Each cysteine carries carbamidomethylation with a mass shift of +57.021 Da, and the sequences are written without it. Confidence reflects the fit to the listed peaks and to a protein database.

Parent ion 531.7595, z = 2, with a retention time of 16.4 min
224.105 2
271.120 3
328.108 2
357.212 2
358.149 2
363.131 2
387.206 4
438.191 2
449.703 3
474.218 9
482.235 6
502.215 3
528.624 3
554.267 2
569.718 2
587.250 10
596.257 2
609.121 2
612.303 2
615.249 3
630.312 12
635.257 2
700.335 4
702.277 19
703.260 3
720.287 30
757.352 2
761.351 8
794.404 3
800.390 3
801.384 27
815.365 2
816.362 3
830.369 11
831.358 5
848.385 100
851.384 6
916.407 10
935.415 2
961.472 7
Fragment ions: internal PDD = 328.108; b8-H2O^2 = 449.703; y4 = 474.218; y5-H2O = 612.303; y5 = 630.312; y6 = 761.351; b7 = 801.384; y7-H2O = 830.369; y7-NH3 = 831.358; y7 = 848.385; b8 = 916.407; y8 = 961.472
Match: TLSMRPDDK
Est. probability: 0.99
Precursor error: -12.3 ppm
Share of listed intensity explained: 60%
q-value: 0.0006
Precursor neutral mass: 1061.504 Da
Termini: one end was not made by the enzyme

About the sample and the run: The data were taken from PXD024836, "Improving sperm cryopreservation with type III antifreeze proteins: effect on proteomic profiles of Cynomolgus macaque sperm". Enzyme used for proteolysis: trypsin. Measurements were performed with timsTOF Pro as the instrument.